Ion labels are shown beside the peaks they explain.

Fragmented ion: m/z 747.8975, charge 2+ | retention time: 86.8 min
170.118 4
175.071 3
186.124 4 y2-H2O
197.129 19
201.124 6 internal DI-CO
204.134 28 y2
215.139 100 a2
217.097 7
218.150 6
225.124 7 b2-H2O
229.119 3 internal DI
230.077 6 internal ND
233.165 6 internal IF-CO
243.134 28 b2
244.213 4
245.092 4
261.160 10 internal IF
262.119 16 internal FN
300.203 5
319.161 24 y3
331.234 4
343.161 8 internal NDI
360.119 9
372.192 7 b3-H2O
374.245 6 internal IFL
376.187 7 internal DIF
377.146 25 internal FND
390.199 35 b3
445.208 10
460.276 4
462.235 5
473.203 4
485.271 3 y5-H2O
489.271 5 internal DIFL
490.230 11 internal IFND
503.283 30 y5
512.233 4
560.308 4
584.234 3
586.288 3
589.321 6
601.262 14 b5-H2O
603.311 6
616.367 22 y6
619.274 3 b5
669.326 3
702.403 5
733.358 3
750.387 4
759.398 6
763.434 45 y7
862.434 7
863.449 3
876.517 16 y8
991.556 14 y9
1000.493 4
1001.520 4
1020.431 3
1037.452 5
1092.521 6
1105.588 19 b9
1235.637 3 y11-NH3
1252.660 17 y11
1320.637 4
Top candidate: EIFNDIFLLADGK (0.99)
Elemental formula: C70H107N15O21 | Mass error: +2.6 ppm | Matched intensity: 76% | Cleavages seen: 10 of 12 | Measured neutral mass: 1493.780 Da | Order taken from the database: E1-I2, G12-K13

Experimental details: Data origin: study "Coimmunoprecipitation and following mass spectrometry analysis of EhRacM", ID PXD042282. The sample was prepared from Entamoeba histolytica HM-1:IMSS. Sample conditions: strain: HM-1:IMSS; material: trophozoites; genotype: HA-EhRacM overexpression; treatment: DSP crosslinking; medium: BIS medium; extract: anti-HA co-immunoprecipitation eluate. Cleaved with trypsin. Data acquired on Orbitrap Fusion Lumos.